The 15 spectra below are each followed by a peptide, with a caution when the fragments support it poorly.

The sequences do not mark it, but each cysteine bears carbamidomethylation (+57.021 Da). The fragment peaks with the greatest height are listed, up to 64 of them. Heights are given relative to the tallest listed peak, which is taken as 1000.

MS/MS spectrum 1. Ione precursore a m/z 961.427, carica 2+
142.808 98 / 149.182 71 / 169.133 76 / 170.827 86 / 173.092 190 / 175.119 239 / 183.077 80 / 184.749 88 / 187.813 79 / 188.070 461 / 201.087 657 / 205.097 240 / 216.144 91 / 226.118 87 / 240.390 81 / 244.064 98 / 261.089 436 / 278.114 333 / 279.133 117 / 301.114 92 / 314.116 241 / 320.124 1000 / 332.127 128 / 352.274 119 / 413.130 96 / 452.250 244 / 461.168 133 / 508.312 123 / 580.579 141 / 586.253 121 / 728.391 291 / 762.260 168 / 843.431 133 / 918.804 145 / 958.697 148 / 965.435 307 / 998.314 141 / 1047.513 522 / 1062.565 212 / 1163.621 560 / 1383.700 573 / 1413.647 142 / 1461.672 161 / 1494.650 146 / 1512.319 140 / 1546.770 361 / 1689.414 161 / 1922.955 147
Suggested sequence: EAMEDGEIDGNKVTLDW, 0.90
Cleavages seen: 7 of 16
Precursor neutral mass: 1920.839 Da
Stretches of unproven order: E1-A2, D5-E7, D9-L15
Peak assignments:
| m/z | ion |
|---|---|
| 320.124 | y(2) |
| 201.087 | b(2) |
| 1047.513 | y(9) |
| 314.116 | b(3)-H2O |
| 205.097 | y(1) |
| 173.092 | a(2) |
| 762.260 | b(7) |
| 1461.672 | y(13) |
| 461.168 | b(4) |
| 332.127 | b(3) |
| 183.077 | b(2)-H2O |

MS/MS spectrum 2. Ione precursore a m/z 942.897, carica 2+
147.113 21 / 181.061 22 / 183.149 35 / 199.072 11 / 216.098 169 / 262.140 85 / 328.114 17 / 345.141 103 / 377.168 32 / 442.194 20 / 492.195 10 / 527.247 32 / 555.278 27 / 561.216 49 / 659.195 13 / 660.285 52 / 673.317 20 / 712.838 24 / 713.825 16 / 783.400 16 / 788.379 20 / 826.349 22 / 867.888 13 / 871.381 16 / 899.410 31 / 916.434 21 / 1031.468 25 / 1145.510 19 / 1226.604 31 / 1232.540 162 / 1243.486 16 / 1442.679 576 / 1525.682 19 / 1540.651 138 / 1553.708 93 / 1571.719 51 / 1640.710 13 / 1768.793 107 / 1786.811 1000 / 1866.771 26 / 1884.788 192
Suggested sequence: SQEPISNDQKVS[Phospho]DDDK, 0.99
Cleavages seen: 11 of 15
Precursor neutral mass: 1883.779 Da
Stretches of unproven order: S1-Q2, N7-D8, Q9-V11
Peak assignments:
| m/z | ion |
|---|---|
| 1442.679 | y(13)-H3PO4 |
| 1884.788 | parent |
| 216.098 | b(2) |
| 1232.540 | y(11)-H3PO4 |
| 1540.651 | y(13) |
| 345.141 | b(3) |
| 262.140 | y(2) |
| 660.285 | y(6)-H3PO4 |
| 1571.719 | y(14)-H3PO4 |
| 561.216 | y(5)-H3PO4 |
| 527.247 | int(PISND) |
| 377.168 | y(3) |
| 1226.604 | b(11) |
| 555.278 | b(5) |
| 1031.468 | y(9)-H3PO4 |
| 826.349 | y(14)-H2O++ |
| 916.434 | y(8)-H3PO4 |
| 147.113 | y(1) |
| 442.194 | b(4) |
| 788.379 | y(7)-H3PO4 |
| 673.317 | y(12)-H3PO4++ |
| 1145.510 | y(10)-H3PO4 |
| 1525.682 | b(14)-H3PO4 |
| 328.114 | b(3)-NH3 |
| 1243.486 | y(10) |
| 871.381 | b(8) |
| 1640.710 | b(15)-H3PO4 |
| 659.195 | y(5) |
| 199.072 | b(2)-NH3 |
| 492.195 | y(4) |

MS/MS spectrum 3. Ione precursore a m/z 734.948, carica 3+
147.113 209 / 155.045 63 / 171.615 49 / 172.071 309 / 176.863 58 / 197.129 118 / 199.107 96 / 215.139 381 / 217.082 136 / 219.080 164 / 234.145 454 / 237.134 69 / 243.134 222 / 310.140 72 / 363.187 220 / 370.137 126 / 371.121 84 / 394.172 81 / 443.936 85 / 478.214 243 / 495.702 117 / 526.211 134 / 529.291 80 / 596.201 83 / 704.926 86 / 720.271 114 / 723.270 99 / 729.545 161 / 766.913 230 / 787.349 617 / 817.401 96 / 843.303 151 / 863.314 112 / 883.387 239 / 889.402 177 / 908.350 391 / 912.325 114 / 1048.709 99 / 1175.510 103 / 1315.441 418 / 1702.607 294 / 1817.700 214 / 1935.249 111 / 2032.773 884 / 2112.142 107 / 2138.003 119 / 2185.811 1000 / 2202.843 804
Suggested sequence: GNSELSEAENMDTPPDDESK, carrying a calcium ion in place of two protons (+37.947 Da) at an undetermined site, 0.40; alternatively other, 0.60
Precursor neutral mass: 2201.822 Da
Peak assignments:
| m/z | ion |
|---|---|
| 787.349 | y(7) |
| 234.145 | y(2) |
| 1315.441 | b(12) |
| 908.350 | y(16)++ |
| 172.071 | b(2) |
| 1702.607 | y(15) |
| 478.214 | y(4) |
| 363.187 | y(3) |
| 147.113 | y(1) |
| 370.137 | b(4)-H2O |
| 371.121 | b(4)-NH3 |
| 394.172 | y(7)++ |
| 310.140 | int(PPD) |
| 155.045 | b(2)-NH3 |

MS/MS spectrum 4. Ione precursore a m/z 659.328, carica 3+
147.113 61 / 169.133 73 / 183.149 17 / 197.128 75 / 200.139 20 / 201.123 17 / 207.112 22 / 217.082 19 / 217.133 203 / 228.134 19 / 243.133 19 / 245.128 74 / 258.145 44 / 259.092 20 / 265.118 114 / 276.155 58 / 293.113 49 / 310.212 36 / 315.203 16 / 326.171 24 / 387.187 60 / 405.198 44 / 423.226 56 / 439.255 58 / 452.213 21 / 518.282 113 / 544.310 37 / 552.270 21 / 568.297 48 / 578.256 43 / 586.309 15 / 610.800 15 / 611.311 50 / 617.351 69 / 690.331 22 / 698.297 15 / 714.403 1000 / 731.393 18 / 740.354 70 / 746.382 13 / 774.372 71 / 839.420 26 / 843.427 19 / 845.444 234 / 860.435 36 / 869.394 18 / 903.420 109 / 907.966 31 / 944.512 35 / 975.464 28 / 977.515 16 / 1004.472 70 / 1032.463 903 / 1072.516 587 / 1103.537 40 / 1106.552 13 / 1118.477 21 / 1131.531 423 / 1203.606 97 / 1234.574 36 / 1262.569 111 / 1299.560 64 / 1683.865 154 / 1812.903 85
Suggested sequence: YEERPVEEVMPVLEEK, 0.99
Cleavages seen: 13 of 15
Precursor neutral mass: 1974.962 Da
Stretches of unproven order: E3-R4, P5-V6
Peak assignments:
| m/z | ion |
|---|---|
| 714.403 | y(6) |
| 1032.463 | b(8) |
| 1131.531 | b(9) |
| 845.444 | y(7) |
| 1683.865 | y(14) |
| 265.118 | a(2) |
| 518.282 | y(4) |
| 1262.569 | b(10) |
| 903.420 | b(7) |
| 1812.903 | y(15) |
| 197.128 | int(PV) |
| 169.133 | int(PV-CO) |
| 774.372 | b(6) |
| 1004.472 | a(8) |
| 617.351 | y(5) |
| 147.113 | y(1) |
| 387.187 | y(3)-H2O |
| 276.155 | y(2) |
| 439.255 | int(PVLE) |
| 423.226 | y(7)++ |
| 293.113 | b(2) |
| 568.297 | int(PVLEE) |
| 405.198 | y(3) |
| 258.145 | y(2)-H2O |
| 578.256 | b(4) |
| 1103.537 | a(9) |
| 310.212 | int(PVL) |
| 1234.574 | a(10) |
| 944.512 | y(8) |
| 326.171 | int(PVE) |
| 452.213 | b(7)++ |
| 259.092 | int(EE) |
| 243.133 | int(LE) |
| 746.382 | a(6) |

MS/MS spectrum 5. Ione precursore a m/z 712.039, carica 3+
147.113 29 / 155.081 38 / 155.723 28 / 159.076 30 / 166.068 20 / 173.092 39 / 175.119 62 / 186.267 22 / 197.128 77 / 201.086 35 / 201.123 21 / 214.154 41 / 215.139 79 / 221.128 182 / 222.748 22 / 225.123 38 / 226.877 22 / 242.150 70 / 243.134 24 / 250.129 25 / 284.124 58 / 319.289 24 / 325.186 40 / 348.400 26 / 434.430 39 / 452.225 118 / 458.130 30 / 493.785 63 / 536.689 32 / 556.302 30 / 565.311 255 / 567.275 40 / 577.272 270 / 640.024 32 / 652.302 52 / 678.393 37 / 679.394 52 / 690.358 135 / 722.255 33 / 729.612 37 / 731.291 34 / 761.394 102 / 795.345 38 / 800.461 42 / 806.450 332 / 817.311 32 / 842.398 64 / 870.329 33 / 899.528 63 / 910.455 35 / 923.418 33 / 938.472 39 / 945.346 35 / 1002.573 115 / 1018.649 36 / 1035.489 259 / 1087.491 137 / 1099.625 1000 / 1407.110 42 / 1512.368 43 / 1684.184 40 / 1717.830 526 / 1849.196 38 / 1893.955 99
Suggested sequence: LQDNIQHADPPVQILYNR, 0.90
Cleavages seen: 8 of 17
Precursor neutral mass: 2133.095 Da
Stretches of unproven order: L1-Q2, D3-D9, P11-V12, Y16-N17
Peak assignments:
| m/z | ion |
|---|---|
| 1099.625 | y(9) |
| 806.450 | y(6) |
| 1035.489 | b(9) |
| 565.311 | y(4) |
| 452.225 | y(3) |
| 1002.573 | y(8) |
| 197.128 | int(PV) |
| 242.150 | b(2) |
| 175.119 | y(1) |
| 284.124 | int(ADP) |
| 214.154 | a(2) |
| 567.275 | b(5)-NH3 |
| 325.186 | int(PVQ) |
| 938.472 | y(16)-NH3++ |
| 225.123 | b(2)-NH3 |
| 678.393 | y(5) |

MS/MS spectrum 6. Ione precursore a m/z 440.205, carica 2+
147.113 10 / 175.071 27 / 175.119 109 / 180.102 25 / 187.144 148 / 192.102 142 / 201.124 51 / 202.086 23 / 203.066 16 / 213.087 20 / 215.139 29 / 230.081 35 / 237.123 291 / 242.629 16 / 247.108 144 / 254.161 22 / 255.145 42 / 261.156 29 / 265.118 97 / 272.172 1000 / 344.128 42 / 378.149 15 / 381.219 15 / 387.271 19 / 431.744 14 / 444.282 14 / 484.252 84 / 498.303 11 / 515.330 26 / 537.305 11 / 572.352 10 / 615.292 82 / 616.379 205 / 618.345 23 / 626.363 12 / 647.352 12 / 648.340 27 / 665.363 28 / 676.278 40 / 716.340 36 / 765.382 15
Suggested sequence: YTMPDPR, 0.98
Cleavages seen: 5 of 6
Precursor neutral mass: 878.395 Da
Stretches of unproven order: P4-D5
Peak assignments:
| m/z | ion |
|---|---|
| 272.172 | y(2) |
| 237.123 | a(2) |
| 247.108 | b(2)-H2O |
| 175.119 | y(1) |
| 265.118 | b(2) |
| 484.252 | y(4) |
| 615.292 | y(5) |
| 255.145 | y(2)-NH3 |
| 344.128 | int(MPD) |
| 716.340 | y(6) |
| 254.161 | y(2)-H2O |
| 213.087 | int(PD) |
| 242.629 | y(4)++ |
| 378.149 | b(3)-H2O |

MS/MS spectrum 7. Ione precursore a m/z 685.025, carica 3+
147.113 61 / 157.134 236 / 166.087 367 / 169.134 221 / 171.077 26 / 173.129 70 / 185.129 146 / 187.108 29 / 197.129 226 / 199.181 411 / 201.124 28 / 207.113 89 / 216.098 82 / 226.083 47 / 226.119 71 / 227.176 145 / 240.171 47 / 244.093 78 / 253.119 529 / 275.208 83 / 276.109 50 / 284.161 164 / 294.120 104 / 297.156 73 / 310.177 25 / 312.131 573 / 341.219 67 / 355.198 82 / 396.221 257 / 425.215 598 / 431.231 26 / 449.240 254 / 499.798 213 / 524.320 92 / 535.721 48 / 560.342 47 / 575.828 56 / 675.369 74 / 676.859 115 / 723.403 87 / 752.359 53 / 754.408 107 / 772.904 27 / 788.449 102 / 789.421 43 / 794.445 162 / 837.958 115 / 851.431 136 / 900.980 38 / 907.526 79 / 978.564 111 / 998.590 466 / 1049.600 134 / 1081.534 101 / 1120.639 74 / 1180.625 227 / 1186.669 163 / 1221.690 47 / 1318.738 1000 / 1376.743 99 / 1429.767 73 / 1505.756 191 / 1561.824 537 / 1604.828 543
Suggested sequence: SSHLPTEVTEKPQAVPVSF, 0.99
Cleavages seen: 8 of 18
Precursor neutral mass: 2052.053 Da
Stretches of unproven order: S1-H3, P5-E7, T9-A14, P16-V17
Peak assignments:
| m/z | ion |
|---|---|
| 425.215 | b(4) |
| 312.131 | b(3) |
| 1604.828 | b(15) |
| 253.119 | y(2) |
| 166.087 | y(1) |
| 449.240 | y(4) |
| 1505.756 | b(14) |
| 284.161 | int(PVS) |
| 851.431 | b(8) |
| 294.120 | b(3)-H2O |
| 355.198 | int(EKP) |
| 297.156 | int(PQA) |
| 752.359 | b(7) |
| 900.980 | b(17)++ |
| 431.231 | y(4)-H2O |

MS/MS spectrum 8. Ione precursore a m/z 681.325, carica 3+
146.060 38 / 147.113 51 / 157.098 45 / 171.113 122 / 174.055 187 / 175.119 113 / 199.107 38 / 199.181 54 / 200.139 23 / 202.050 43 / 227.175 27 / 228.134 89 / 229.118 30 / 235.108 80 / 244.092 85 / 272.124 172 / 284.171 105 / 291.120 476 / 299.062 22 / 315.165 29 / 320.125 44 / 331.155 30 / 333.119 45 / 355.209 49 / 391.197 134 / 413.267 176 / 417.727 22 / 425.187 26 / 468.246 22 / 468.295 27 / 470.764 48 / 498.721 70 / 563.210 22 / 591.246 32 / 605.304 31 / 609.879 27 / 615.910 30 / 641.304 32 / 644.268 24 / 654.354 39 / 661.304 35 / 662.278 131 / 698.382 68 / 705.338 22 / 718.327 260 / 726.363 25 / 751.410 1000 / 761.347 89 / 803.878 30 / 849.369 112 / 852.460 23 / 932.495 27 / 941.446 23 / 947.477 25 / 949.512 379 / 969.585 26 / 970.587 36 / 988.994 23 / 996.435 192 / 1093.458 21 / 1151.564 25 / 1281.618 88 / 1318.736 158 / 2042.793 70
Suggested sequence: VGDFGDAVNW[Dioxidation]PTPGEIAHK, 0.90
Cleavages seen: 13 of 18
Precursor neutral mass: 2040.953 Da
Stretches of unproven order: V1-G2, F4-D6, N9-W10, G14-E15
Peak assignments:
| m/z | ion |
|---|---|
| 751.410 | y(7) |
| 949.512 | y(9) |
| 272.124 | b(3) |
| 662.278 | b(7) |
| 171.113 | int(AV) |
| 284.171 | y(2) |
| 761.347 | b(8) |
| 1281.618 | y(11) |
| 244.092 | int(GDA) |
| 147.113 | y(1) |
| 355.209 | y(3) |
| 333.119 | int(NW[Dioxidation]) |
| 157.098 | b(2) |
| 320.125 | int(GDF) |
| 654.354 | y(6) |
| 199.107 | int(PT) |
| 591.246 | b(6) |
| 605.304 | int(PGEIAH) |
| 803.878 | y(15)-NH3++ |
| 932.495 | y(9)-NH3 |
| 468.295 | y(4) |
| 726.363 | y(13)++ |
| 644.268 | b(7)-H2O |
| 852.460 | y(8) |
| 468.246 | int(PGEIA) |
| 417.727 | y(8)-H2O++ |
| 1093.458 | b(10) |

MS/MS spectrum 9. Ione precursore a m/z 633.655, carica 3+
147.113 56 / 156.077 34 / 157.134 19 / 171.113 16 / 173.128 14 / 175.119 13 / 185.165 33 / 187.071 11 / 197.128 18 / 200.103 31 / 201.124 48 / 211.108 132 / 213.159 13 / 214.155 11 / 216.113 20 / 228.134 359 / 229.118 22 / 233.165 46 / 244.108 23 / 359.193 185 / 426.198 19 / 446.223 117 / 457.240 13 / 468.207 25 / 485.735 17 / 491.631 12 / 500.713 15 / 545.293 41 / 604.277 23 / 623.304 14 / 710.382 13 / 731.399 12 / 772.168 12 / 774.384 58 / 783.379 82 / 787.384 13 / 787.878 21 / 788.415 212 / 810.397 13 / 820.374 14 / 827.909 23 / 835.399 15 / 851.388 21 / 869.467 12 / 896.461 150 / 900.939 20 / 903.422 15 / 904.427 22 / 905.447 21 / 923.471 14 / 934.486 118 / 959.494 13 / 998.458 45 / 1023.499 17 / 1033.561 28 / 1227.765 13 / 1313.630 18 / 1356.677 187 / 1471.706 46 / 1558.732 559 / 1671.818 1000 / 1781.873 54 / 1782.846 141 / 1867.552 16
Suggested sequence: VQISDTGQFLGSVVSPDK plus a sodium ion in place of a proton (+21.982 Da), site not determined, 0.90
Precursor neutral mass: 1897.943 Da
Peak assignments:
| m/z | ion |
|---|---|
| 1671.818 | y(16) |
| 1558.732 | y(15) |
| 228.134 | b(2) |
| 788.415 | y(8) |
| 359.193 | y(3) |
| 1782.846 | y(17)-NH3 |
| 211.108 | b(2)-NH3 |
| 446.223 | y(4) |
| 147.113 | y(1) |
| 1781.873 | y(17)-H2O |
| 201.124 | int(IS) |
| 1471.706 | y(14) |
| 998.458 | b(9) |
| 545.293 | y(5) |
| 851.388 | b(8) |
| 171.113 | int(LG) |
| 173.128 | int(IS-CO) |
| 731.399 | y(7) |

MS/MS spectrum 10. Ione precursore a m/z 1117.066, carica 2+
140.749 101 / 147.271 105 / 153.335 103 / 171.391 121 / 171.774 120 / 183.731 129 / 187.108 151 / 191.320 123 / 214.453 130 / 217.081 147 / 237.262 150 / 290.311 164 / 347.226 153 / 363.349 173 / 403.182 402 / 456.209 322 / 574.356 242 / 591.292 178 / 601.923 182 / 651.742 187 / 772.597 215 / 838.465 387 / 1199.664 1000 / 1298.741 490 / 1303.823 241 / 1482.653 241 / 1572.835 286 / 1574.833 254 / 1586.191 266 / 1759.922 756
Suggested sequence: SVDTASTSDAVTFITYVQSLK, 0.90
Cleavages seen: 8 of 20
Precursor neutral mass: 2232.117 Da
Stretches of unproven order: S1-V2, D3-T4, S6-A10, T12-I14, T15-Y16, V17-Q18, S19-K21
Peak assignments:
| m/z | ion |
|---|---|
| 1199.664 | y(10) |
| 1759.922 | y(16) |
| 1298.741 | y(11) |
| 403.182 | b(4) |
| 838.465 | y(7) |
| 456.209 | b(5)-H2O |
| 574.356 | y(5) |
| 347.226 | y(3) |
| 187.108 | b(2) |
| 217.081 | int(DT) |

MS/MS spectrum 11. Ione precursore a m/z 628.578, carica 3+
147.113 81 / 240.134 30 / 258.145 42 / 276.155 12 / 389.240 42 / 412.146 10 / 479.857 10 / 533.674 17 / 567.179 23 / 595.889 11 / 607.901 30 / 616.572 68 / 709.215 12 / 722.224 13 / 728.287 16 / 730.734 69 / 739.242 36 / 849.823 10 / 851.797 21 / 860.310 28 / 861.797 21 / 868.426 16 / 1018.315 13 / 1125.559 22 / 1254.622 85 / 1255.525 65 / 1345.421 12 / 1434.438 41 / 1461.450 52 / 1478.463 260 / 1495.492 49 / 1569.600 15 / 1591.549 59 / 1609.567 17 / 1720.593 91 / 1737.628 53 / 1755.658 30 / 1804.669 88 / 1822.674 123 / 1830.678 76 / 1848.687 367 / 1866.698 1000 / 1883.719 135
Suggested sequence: QGEDNSHTQDTEDLEK + a calcium ion in place of two protons (+37.947 Da) (site open), 0.40; alternatively other, 0.60
Precursor neutral mass: 1882.712 Da
Peak assignments:
| m/z | ion |
|---|---|
| 1478.463 | b(13)-NH3 |
| 1883.719 | parent |
| 1720.593 | b(15)-NH3 |
| 147.113 | y(1) |
| 1591.549 | b(14)-NH3 |
| 1737.628 | b(15) |
| 1495.492 | b(13) |
| 258.145 | y(2)-H2O |
| 389.240 | y(3) |
| 739.242 | b(13)-H2O++ |
| 1755.658 | y(15) |
| 860.310 | b(15)-H2O++ |
| 567.179 | b(10)-NH3++ |
| 1569.600 | y(13) |
| 276.155 | y(2) |
| 412.146 | b(4)-H2O |
| 849.823 | y(14)++ |

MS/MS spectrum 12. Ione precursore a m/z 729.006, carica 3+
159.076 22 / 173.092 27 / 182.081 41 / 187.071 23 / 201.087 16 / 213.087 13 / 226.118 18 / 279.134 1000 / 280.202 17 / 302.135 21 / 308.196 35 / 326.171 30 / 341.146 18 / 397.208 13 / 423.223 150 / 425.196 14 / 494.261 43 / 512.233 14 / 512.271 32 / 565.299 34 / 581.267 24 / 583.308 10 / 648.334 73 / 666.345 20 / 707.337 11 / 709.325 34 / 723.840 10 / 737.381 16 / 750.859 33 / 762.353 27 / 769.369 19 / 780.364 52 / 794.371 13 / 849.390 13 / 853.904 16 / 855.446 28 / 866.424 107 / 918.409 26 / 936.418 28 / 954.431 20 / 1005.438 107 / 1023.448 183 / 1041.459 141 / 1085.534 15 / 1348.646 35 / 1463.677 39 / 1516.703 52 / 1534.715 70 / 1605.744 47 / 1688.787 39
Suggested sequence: ETAAAHQASSSPPIDAATAEPY, 0.99
Cleavages seen: 13 of 21
Precursor neutral mass: 2183.996 Da
Stretches of unproven order: E1-A3, A4-H6, P12-I14, A19-E20
Peak assignments:
| m/z | ion |
|---|---|
| 279.134 | y(2) |
| 1023.448 | b(11)-H2O |
| 423.223 | int(PPID) |
| 1041.459 | b(11) |
| 1534.715 | b(16) |
| 1516.703 | b(16)-H2O |
| 780.364 | b(8) |
| 1605.744 | b(17) |
| 494.261 | int(PPIDA) |
| 182.081 | y(1) |
| 1688.787 | b(18)-H2O |
| 1463.677 | b(15) |
| 1348.646 | b(14) |
| 308.196 | int(PPI) |
| 709.325 | b(7) |
| 565.299 | int(PPIDAA) |
| 326.171 | int(PID) |
| 936.418 | b(10)-H2O |
| 762.353 | b(8)-H2O |
| 173.092 | int(TA) |
| 581.267 | b(6) |
| 187.071 | int(DA) |
| 159.076 | int(AS) |
| 302.135 | b(3) |
| 954.431 | b(10) |
| 853.904 | b(18)++ |
| 201.087 | int(AE) |
| 425.196 | b(9)-H2O++ |
| 512.233 | b(11)-H2O++ |
| 849.390 | b(9)-H2O |
| 213.087 | b(2)-H2O |
| 397.208 | int(PIDA) |
| 794.371 | b(17)-H2O++ |

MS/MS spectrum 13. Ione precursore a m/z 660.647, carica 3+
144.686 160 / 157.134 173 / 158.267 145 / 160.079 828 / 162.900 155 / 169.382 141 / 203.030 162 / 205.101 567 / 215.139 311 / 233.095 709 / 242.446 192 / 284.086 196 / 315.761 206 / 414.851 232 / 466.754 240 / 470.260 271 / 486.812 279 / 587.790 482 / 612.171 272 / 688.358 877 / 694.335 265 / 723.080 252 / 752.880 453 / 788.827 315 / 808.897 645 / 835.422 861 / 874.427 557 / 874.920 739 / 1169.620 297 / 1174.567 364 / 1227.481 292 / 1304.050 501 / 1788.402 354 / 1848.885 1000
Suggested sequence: MTDQEAIQDLWQW[Dioxidation]RK, 0.20; alternatively MTDQEAIQDLW[Dioxidation]QWRK, 0.20; alternatively other, 0.60
Precursor neutral mass: 1978.919 Da
Peak assignments for the first candidate:
| m/z | ion |
|---|---|
| 1848.885 | y(14) |
| 688.358 | y(10)++ |
| 835.422 | y(5) |
| 233.095 | b(2) |
| 205.101 | a(2) |
| 874.427 | y(13)++ |
| 587.790 | y(8)-NH3++ |
| 752.880 | y(11)++ |
| 1174.567 | y(8)-NH3 |
| 470.260 | int(IQDL) |

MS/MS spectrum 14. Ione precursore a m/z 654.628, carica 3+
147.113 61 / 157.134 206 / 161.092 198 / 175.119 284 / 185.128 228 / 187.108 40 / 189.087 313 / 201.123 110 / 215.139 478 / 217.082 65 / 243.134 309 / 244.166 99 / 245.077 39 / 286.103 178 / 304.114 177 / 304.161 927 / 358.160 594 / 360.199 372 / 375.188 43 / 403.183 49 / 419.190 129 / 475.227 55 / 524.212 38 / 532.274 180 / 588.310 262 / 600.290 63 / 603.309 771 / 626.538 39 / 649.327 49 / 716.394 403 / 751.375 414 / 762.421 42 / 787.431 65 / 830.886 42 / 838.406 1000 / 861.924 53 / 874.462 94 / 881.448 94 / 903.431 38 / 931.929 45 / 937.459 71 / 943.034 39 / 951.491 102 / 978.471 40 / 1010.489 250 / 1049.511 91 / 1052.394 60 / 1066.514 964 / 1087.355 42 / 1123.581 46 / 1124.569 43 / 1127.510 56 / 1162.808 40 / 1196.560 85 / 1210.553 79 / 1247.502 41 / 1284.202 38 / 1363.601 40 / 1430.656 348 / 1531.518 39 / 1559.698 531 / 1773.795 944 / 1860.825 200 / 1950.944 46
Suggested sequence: TSDVETMSSQSALALDER plus a sodium ion in place of a proton (+21.982 Da), site not determined, 0.90
Precursor neutral mass: 1960.862 Da
Peak assignments:
| m/z | ion |
|---|---|
| 1773.795 | y(16) |
| 304.161 | y(2) |
| 603.309 | y(5) |
| 358.160 | int(LDE) |
| 1559.698 | y(14) |
| 716.394 | y(6) |
| 189.087 | b(2) |
| 175.119 | y(1) |
| 185.128 | int(AL) |
| 157.134 | int(AL-CO) |
| 1860.825 | y(17) |
| 161.092 | a(2) |
| 532.274 | y(4) |
| 286.103 | b(3)-H2O |
| 304.114 | b(3) |
| 419.190 | y(3) |
| 874.462 | y(8) |
| 217.082 | int(DE-CO) |
| 787.431 | y(7) |
| 403.183 | b(4) |
| 375.188 | a(4) |
| 245.077 | int(DE) |

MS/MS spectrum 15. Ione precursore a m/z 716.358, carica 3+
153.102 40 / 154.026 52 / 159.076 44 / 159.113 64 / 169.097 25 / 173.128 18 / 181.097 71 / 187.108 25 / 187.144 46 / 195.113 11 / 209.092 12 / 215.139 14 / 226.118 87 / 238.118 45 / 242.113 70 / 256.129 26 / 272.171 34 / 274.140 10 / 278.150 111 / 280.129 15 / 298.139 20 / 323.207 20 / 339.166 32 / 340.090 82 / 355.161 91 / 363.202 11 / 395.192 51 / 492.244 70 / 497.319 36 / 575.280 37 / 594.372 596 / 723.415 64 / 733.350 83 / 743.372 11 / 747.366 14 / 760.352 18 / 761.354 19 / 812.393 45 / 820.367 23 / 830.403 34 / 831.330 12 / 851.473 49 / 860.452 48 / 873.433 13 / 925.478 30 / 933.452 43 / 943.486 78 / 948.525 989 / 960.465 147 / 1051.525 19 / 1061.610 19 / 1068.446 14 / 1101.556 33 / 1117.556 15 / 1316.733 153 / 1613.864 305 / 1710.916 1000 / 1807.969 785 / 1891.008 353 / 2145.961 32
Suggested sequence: SAT[Phospho]PPPAEPASLPQEPPKPR, 0.90; alternatively S[Phospho]ATPPPAEPASLPQEPPKPR, 0.05
Cleavages seen: 12 of 19
Precursor neutral mass: 2146.052 Da
Stretches of unproven order: S1-A2, P6-E8, P9-S11, P17-K18, P19-R20
Peak assignments for the first candidate:
| m/z | ion |
|---|---|
| 1710.916 | y(16) |
| 948.525 | y(8) |
| 1807.969 | y(17) |
| 594.372 | y(5) |
| 1891.008 | y(18)-H3PO4 |
| 1613.864 | y(15) |
| 1316.733 | y(12) |
| 355.161 | int(PQE) |
| 226.118 | int(PQ) |
| 733.350 | b(8)-H3PO4 |
| 340.090 | b(3) |
| 492.244 | int(PPPAE) |
| 242.113 | b(3)-H3PO4 |
| 723.415 | y(6) |
| 395.192 | int(PPAE) |
| 851.473 | y(7) |
| 238.118 | int(PAS-H2O) |
| 159.076 | b(2) |
| 497.319 | y(4) |
| 830.403 | b(9)-H3PO4 |
| 272.171 | y(2) |
| 1101.556 | b(12)-H3PO4 |
| 339.166 | b(4)-H3PO4 |
| 256.129 | int(PAS) |
| 169.097 | int(PA) |
| 323.207 | int(PPK) |
| 298.139 | int(PAE) |
| 1061.610 | y(9) |
| 280.129 | int(PAE-H2O) |
| 1068.446 | b(11)-H2O |
| 831.330 | b(8) |
| 363.202 | int(PPPA) |
| 195.113 | int(PP) |

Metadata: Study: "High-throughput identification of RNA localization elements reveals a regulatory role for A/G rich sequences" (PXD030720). The biological source of the sample is Mus musculus. Desthiobiotinylated in vitro transcribed RNA probes on streptavidin beads incubated with differentiated CAD or N2a cell lysate; eluates TCA-precipitated, microwave-assisted trypsin digestion; nanoAcquity UPLC with Q Exactive, HCD; MaxQuant label-free. Digestion protease: trypsin. These spectra were measured on Q Exactive HF. Note that fragments of known charge are reported as if singly charged.